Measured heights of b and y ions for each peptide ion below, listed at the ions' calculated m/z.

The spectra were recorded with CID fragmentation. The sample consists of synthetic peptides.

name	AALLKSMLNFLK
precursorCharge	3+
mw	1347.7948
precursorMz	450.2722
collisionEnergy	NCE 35
|M/Z|Int.|Ion|
|-----|-----|-----|
|143.081|50|b2|
|147.113|20|y1|
|256.166|110|b3|
|260.197|40|y2|
|261.158|20|y4^2|
|292.692|60|b6^2|
|317.700|10|y5^2|
|358.212|20|b7^2|
|369.250|140|b4|
|383.220|10|y6^2|
|407.265|130|y3|
|426.736|20|y7^2|
|471.776|20|b9^2|
|490.784|150|y8^2|
|521.308|140|y4|
|545.310|20|b10^2|
|547.326|290|y9^2|
|601.852|20|b11^2|
|603.868|999|y10^2|
|634.392|50|y5|
|639.386|90|y11^2|

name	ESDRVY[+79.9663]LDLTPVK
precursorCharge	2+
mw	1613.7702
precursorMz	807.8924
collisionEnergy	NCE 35
|M/Z|Int.|Ion|
|-----|-----|-----|
|246.181|20|y2|
|332.109|10|b3|
|343.234|749|y3|
|393.242|10|y7^2|
|415.658|20|b6^2|
|444.282|220|y4|
|472.200|50|b7^2|
|488.210|50|b4|
|514.757|40|y8^2|
|529.713|60|b8^2|
|557.366|999|y5|
|564.291|30|y9^2|
|586.255|200|b9^2|
|587.278|210|b5|
|636.779|60|b10^2|
|642.342|669|y10^2|
|672.393|150|y6|
|685.305|100|b11^2|
|699.855|190|y11^2|
|734.840|270|b12^2|
|743.371|589|y12^2|
|785.477|739|y7|
|830.308|30|b6|
|943.392|80|b7|
|1028.506|150|y8|
|1058.419|340|b8|
|1127.575|110|y9|
|1171.503|130|b9|
|1272.551|130|b10|
|1283.676|20|y10|
|1398.703|10|y11|
|1468.672|110|b12|
|1485.735|20|y12|

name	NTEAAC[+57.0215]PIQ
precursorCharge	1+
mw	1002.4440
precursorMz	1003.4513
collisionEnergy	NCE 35
|M/Z|Int.|Ion|
|-----|-----|-----|
|357.213|400|y3|
|416.178|40|b4|
|487.215|100|b5|
|517.244|679|y4|
|588.281|170|y5|
|647.245|819|b6|
|659.318|220|y6|
|744.298|60|b7|
|788.361|180|y7|
|857.382|999|b8|
|889.408|90|y8|